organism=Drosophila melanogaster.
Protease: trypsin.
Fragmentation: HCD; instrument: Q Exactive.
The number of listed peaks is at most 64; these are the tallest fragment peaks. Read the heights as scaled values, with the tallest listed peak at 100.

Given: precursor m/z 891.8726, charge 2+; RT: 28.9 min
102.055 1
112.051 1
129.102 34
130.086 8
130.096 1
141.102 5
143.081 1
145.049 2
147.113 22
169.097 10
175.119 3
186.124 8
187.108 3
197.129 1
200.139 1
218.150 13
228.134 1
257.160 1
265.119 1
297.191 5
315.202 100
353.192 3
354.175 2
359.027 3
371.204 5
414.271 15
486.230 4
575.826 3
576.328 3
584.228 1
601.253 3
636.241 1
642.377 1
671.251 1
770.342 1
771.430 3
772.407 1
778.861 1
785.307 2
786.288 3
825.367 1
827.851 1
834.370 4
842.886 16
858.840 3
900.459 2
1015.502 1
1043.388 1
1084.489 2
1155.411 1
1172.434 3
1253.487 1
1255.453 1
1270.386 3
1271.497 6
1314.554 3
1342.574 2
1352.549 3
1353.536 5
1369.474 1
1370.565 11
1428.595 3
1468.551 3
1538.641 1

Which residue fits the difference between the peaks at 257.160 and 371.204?
The residue matching the gap of 114.044 is asparagine (N), residue mass 114.043.

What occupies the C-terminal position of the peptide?
K, that is, lysine.

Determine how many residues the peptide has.
16 residues in total.

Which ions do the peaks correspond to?
147.113 = y1, 218.150 = y2, 315.202 = y3, 414.271 = y4, 642.377 = y6, 771.430 = y7, 900.459 = y8, 1015.502 = y9, 827.851 = y14^2, 257.160 = b3, 371.204 = b4, 486.230 = b5, 601.253 = b6, 1270.386 = b11, 1369.474 = b12, 1468.551 = b13, 129.102 = y1-18, 130.086 = y1-17, 200.139 = y2-18, 297.191 = y3-18, 1314.554 = y12-98, 1428.595 = y13-98, 778.861 = y14-98^2, 353.192 = b4-18, 354.175 = b4-17, 584.228 = b6-17, 785.307 = b8-98, 1043.388 = b10-98, 1172.434 = b11-98, 1271.497 = b12-98, 1370.565 = b13-98, 1538.641 = b15-98, 842.886 = parent-98^2, 141.102 = internal PA-28, 169.097 = internal PA, 186.124 = internal GK, 197.129 = internal VP, 102.055 = imm. E

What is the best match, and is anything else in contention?
AGKNDDS[Phospho]DEEEVVPAK, 0.99

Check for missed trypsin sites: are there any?
The number of missed sites is 1: after K3.

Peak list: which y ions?
y1, y2, y3, y4, y6, y7, y8, y9 and y14.

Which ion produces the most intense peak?
m/z 315.202 is labelled y3, which refers to the last 3 residues (PAK), charge 1+.